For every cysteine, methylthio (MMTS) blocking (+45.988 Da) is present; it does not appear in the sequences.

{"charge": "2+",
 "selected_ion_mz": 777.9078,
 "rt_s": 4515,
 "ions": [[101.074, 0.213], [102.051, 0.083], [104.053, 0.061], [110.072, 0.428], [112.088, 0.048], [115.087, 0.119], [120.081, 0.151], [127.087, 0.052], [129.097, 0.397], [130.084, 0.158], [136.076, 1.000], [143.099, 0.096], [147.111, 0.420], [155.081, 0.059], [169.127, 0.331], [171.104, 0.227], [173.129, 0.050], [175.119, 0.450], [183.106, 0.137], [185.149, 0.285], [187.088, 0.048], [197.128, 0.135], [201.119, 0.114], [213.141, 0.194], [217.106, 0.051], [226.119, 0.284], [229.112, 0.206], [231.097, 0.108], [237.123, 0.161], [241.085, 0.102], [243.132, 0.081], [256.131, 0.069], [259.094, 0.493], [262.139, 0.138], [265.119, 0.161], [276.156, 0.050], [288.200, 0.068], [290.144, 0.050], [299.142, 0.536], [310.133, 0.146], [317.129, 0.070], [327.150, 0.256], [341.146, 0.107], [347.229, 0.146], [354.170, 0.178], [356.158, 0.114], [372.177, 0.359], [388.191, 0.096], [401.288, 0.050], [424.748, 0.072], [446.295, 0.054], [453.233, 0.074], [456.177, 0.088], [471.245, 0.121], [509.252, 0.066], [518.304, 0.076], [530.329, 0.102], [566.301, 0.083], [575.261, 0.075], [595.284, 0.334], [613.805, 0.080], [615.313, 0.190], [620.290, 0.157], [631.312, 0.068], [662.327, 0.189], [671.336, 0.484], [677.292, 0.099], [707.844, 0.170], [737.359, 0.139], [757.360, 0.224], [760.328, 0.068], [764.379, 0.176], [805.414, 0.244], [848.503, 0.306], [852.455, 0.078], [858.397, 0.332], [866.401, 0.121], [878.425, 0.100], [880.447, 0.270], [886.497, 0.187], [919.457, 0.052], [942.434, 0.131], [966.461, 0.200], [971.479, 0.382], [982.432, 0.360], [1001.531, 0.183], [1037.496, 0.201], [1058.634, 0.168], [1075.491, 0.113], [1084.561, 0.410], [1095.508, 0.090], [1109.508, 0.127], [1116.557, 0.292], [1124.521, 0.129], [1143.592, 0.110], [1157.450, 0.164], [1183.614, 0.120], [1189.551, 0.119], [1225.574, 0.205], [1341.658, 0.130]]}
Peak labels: imm. H (110.07); y1-NH3 (130.08); y1 (147.11); a2 (231.10); b2-H2O (241.09); b2 (259.09); y2 (262.14); b3-H2O (354.17); b3 (372.18); b4-H2O (453.23); b4 (471.25); y6 (620.29); y7 (757.36); y8 (858.40); y9 (971.48); y10 (1084.56); y11 (1183.61)
Peptide: EELVLLTHGDSVDK
Match confidence: 99%
Elemental formula: C67H111N17O25 | Monoisotopic mass: 1553.7937 Da | Error: +4.7 ppm | Backbone bonds with an ion: 9 of 13

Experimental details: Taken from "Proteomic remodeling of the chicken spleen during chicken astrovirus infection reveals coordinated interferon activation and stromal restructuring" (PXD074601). This one is from Gallus gallus. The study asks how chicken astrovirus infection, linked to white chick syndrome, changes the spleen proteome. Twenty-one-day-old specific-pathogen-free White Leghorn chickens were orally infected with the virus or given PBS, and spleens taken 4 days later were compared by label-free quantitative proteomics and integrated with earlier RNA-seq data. Enzyme: trypsin. The measurements were made on Q Exactive.